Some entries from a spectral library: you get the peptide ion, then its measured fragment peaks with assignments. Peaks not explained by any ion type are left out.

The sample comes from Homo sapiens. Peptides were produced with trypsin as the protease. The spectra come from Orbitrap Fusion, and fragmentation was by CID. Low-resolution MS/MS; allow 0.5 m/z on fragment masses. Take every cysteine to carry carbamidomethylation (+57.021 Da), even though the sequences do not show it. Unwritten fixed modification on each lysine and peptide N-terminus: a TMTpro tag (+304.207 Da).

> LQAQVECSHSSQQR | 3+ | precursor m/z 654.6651
mz 418.27 abund 31 [b1]
mz 495.46 abund 57 [y8^2]
mz 518.17 abund 48 [y4]
mz 546.37 abund 76 [b2]
mz 559.85 abund 54 [y9^2]
mz 605.30 abund 100 [y5]
mz 606.37 abund 30 [y5+i]
mz 648.65 abund 95 [parent-18^3]
mz 679.31 abund 25 [b9^2]
mz 722.91 abund 28 [b10^2]
mz 742.43 abund 49 [y6]
mz 743.49 abund 26 [y6+i]
mz 745.48 abund 68 [b4]
mz 746.53 abund 34 [b4+i]
mz 829.42 abund 38 [y7]
mz 844.51 abund 28 [b5]
mz 973.54 abund 39 [b6]
mz 974.58 abund 28 [b6+i]
mz 989.43 abund 27 [y8]
mz 1118.45 abund 45 [y9]
Probability: 99%

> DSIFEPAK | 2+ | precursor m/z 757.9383
mz 420.27 abund 28 [b1]
mz 451.33 abund 25 [y1]
mz 507.36 abund 11 [b2]
mz 619.47 abund 100 [y3]
mz 739.43 abund 14 [a4]
mz 748.44 abund 12 [y4]
mz 749.15 abund 37 [parent-18^2]
mz 767.48 abund 16 [b4]
mz 895.65 abund 33 [y5]
mz 896.56 abund 82 [b5]
mz 897.57 abund 18 [b5+i]
mz 975.62 abund 14 [b6-18]
mz 1008.59 abund 19 [y6]
mz 1064.64 abund 12 [b7]
mz 1095.66 abund 42 [y7]
mz 1096.63 abund 26 [y7+i]
Probability: 99%

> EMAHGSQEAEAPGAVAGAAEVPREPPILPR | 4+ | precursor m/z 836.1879
mz 523.39 abund 11 [b7^2]
mz 587.85 abund 31 [b8^2 or y10^2]
mz 623.53 abund 63 [b9^2]
mz 636.47 abund 11 [b3]
mz 687.97 abund 45 [b10^2]
mz 692.47 abund 15 [y6]
mz 723.50 abund 100 [b11^2 or y22^3]
mz 773.39 abund 11 [b4]
mz 804.46 abund 11 [y7-17]
mz 949.02 abund 98 [y19^2 or b26^3]
mz 984.78 abund 41 [y20^2]
mz 1049.29 abund 45 [y21^2]
mz 1084.86 abund 35 [y22^2 or b20^2]
mz 1149.42 abund 22 [y23^2]
mz 1213.35 abund 8 [y24^2]
Probability: 99%

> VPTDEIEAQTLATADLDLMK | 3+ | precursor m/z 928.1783
mz 404.29 abund 21 [b1]
mz 451.34 abund 71 [y1]
mz 452.31 abund 11 [y1+i]
mz 582.36 abund 48 [y2]
mz 583.42 abund 10 [y2+i]
mz 686.00 abund 18 [b10-18^2]
mz 694.79 abund 11 [b10^2]
mz 695.47 abund 32 [y3]
mz 696.49 abund 5 [y3+i]
mz 742.64 abund 68 [b11-18^2]
mz 751.44 abund 10 [b11^2]
mz 786.90 abund 24 [b12^2]
mz 810.47 abund 30 [y4]
mz 811.50 abund 10 [y4+i]
mz 837.55 abund 29 [b13^2]
mz 864.15 abund 100 [b14-18^2]
mz 873.19 abund 7 [b14^2]
mz 959.58 abund 7 [b6]
mz 987.29 abund 27 [b16^2]
mz 1035.78 abund 12 [b17-18^2]
mz 1038.65 abund 23 [y6]
mz 1039.70 abund 16 [y6+i]
mz 1044.80 abund 27 [b17^2]
mz 1088.65 abund 8 [b7]
mz 1092.00 abund 6 [b18-18^2]
mz 1101.30 abund 76 [b18^2]
mz 1109.72 abund 12 [y7]
mz 1110.68 abund 8 [y7+i]
mz 1159.64 abund 10 [b8]
mz 1166.92 abund 55 [b19^2]
mz 1210.72 abund 11 [y8]
mz 1211.74 abund 6 [y8+i]
mz 1281.72 abund 11 [y9]
mz 1287.67 abund 12 [b9]
mz 1288.70 abund 7 [b9+i]
mz 1501.90 abund 18 [b11]
mz 1502.86 abund 14 [b11+i]
mz 1572.93 abund 12 [b12]
mz 1573.90 abund 8 [b12+i]
Probability: 99%

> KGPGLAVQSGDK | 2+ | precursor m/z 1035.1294
mz 451.30 abund 53 [y1]
mz 452.18 abund 10 [y1+i]
mz 616.39 abund 9 [b7^2]
mz 623.42 abund 9 [y3]
mz 709.55 abund 13 [a1]
mz 710.44 abund 28 [y4]
mz 737.50 abund 70 [b1]
mz 794.57 abund 39 [b2]
mz 810.11 abund 33 [b11^2]
mz 821.46 abund 18 [y5-17]
mz 838.58 abund 24 [y5]
mz 937.47 abund 27 [y6]
mz 948.52 abund 24 [b4]
mz 949.45 abund 11 [b4+i]
mz 1008.61 abund 41 [y7]
mz 1009.48 abund 13 [y7+i]
mz 1026.03 abund 13 [parent-18^2]
mz 1061.66 abund 35 [b5]
mz 1121.56 abund 17 [y8]
mz 1132.75 abund 27 [b6]
mz 1178.59 abund 11 [y9]
mz 1231.83 abund 28 [b7]
mz 1232.83 abund 14 [b7+i]
mz 1275.73 abund 32 [y10]
mz 1276.68 abund 18 [y10+i]
mz 1332.79 abund 95 [y11]
mz 1333.81 abund 42 [y11+i]
mz 1359.92 abund 50 [b8]
mz 1446.88 abund 11 [b9]
mz 1618.91 abund 100 [b11]
mz 1619.95 abund 24 [b11+i]
Probability: 99%

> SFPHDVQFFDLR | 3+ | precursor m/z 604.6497
mz 288.23 abund 34 [y2]
mz 444.86 abund 23 [b5^2]
mz 494.44 abund 12 [b6^2]
mz 539.41 abund 8 [b2]
mz 540.43 abund 2 [b2+i]
mz 550.30 abund 3 [y4]
mz 558.43 abund 17 [b7^2]
mz 632.02 abund 9 [b8^2]
mz 637.48 abund 2 [y10^2]
mz 697.44 abund 5 [y5]
mz 698.39 abund 3 [y5+i]
mz 705.42 abund 3 [b9^2]
mz 763.13 abund 100 [b10^2]
mz 825.42 abund 7 [y6]
mz 826.54 abund 4 [y6+i]
mz 924.53 abund 5 [y7]
mz 925.54 abund 2 [y7+i]
mz 987.58 abund 2 [b6]
mz 988.56 abund 1 [b6+i]
mz 1039.53 abund 5 [y8]
mz 1040.48 abund 3 [y8+i]
Probability: 99%